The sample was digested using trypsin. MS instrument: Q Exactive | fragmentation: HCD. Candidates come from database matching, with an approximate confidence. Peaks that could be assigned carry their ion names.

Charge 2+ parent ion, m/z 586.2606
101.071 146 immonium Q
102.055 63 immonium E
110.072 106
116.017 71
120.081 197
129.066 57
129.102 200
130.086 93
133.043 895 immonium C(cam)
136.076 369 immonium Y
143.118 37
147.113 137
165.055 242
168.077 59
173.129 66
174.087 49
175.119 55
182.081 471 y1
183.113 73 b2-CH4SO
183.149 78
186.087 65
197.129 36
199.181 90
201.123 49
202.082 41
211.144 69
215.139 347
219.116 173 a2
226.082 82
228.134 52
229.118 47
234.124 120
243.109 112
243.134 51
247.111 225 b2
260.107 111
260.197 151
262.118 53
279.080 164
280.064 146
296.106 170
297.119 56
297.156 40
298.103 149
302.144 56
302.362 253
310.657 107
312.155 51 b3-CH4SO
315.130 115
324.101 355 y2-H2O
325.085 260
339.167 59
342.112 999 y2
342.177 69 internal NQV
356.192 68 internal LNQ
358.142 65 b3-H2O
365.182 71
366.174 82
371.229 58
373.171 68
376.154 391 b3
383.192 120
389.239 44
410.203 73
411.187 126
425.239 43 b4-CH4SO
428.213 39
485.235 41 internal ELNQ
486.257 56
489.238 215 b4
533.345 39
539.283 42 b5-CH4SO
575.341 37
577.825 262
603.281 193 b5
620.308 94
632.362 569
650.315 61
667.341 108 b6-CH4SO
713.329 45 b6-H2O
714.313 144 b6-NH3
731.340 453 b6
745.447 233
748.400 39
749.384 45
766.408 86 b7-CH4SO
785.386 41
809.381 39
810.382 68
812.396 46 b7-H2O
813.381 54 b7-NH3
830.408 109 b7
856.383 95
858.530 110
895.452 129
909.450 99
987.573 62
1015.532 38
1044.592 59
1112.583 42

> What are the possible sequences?
M[+15.9949]VELNQVC[+57.0215]Y
Estimated confidence: almost certain, 99%
Other contenders: -